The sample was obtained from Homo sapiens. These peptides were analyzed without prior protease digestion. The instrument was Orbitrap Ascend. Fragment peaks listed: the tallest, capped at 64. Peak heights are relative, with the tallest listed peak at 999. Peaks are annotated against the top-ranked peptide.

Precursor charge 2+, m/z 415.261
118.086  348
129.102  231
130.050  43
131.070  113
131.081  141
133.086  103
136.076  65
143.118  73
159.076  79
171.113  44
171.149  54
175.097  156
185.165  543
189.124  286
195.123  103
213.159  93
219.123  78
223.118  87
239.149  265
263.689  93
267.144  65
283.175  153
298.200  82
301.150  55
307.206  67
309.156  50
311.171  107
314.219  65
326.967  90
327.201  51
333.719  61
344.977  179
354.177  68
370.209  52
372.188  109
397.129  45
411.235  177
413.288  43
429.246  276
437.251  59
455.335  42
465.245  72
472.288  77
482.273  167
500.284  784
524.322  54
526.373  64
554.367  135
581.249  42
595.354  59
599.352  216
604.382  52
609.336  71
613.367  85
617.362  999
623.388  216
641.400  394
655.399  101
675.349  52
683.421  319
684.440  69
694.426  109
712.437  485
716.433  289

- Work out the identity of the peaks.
  - 118.09: y1 +V
- 189.12: y2 +A
- 617.36: y7
- 716.43: y8 +V
- 213.16: b2 +LV
- 554.37: b6
- 641.40: b7 +S
- 712.44: b8 +A
- 171.11: y2-H2O
- 599.35: y7-H2O
- 623.39: b7-H2O
- 694.43: b8-H2O
- 185.17: a2
- 526.37: a6
- 684.44: a8
- 131.08: int. SA-CO
- 159.08: int. SA
- 301.15: int. GGVS

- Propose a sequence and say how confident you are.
  LVKGGVSAV, probability 99%

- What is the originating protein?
  Transmembrane protein 263 (TMEM263, Q8WUH6), residues 82 to 90.